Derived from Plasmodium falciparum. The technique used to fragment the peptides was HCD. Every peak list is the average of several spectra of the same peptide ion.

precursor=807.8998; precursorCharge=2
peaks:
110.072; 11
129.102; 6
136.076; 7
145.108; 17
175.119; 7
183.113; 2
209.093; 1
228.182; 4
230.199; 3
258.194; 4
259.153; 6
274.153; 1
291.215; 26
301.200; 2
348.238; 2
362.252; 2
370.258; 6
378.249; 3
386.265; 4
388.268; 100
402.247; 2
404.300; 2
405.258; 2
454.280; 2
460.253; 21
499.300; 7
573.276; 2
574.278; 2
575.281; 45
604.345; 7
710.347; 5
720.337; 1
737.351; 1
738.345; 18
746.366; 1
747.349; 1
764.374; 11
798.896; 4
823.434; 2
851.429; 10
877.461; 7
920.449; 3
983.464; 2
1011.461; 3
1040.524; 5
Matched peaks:
m/z 291.215: y(1)
m/z 388.268: y(2)
m/z 604.345: y(4)
m/z 764.374: y(5)
m/z 877.461: y(6)
m/z 1040.524: y(7)
m/z 258.194: b(1)
m/z 460.253: b(3)
m/z 575.281: b(4)
m/z 738.345: b(5)
m/z 851.429: b(6)
m/z 1011.461: b(7)
m/z 370.258: y(2)-H2O
m/z 499.300: y(3)-H2O
m/z 746.366: y(5)-H2O
m/z 747.349: y(5)-NH3
m/z 720.337: b(5)-H2O
m/z 230.199: a(1)
m/z 710.347: a(5)
m/z 823.434: a(6)
m/z 983.464: a(7)
m/z 798.896: p-H2O++
m/z 136.076: immonium Y
m/z 145.108: intact tag
Interpretation: [+144.1021]-LSDDYLC[+57.0215]SEPK[+144.1021]
ID confidence: firm, 99%
Close rivals: none
Elemental formula: C64[13C]6H111N15[15N]2O24S
Monoisotopic mass: 1613.7851 Da
Order taken from the database: S2-D3, S8-E9